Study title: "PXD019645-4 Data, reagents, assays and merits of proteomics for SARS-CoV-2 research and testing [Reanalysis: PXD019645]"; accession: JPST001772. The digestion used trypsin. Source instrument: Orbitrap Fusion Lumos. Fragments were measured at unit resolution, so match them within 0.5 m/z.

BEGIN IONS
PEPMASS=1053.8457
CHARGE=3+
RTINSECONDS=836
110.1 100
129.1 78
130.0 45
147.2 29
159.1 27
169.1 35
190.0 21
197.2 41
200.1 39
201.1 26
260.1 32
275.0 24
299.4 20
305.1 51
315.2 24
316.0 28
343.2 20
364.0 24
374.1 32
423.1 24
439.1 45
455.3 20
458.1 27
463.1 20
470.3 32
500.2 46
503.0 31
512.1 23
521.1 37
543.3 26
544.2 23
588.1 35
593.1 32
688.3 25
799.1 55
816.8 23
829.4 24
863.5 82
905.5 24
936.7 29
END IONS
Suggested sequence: [Acetyl]-M[Oxidation]DSELKEEIPVHEEFILC[Carbamidomethyl]GGAETQVLK - 90%
Mods: acetylation on the N-terminus, oxidation on M1 and carbamidomethylation on C18
Chemical formula: C137H219N33O48S2
Theoretical neutral mass: 3158.5152 Da
Precursor error: +0.0 ppm
Bond coverage: 8 of 26
Annotated peaks:
H immonium: 110.1
y1-H2O: 129.1
y1: 147.2
b1: 190.0
y2: 260.1
b2: 305.1
a3: 364.0
b3-H2O: 374.1
y8^2: 423.1
b4-H2O: 503.0
b4: 521.1
y5: 588.1
b15^2: 936.7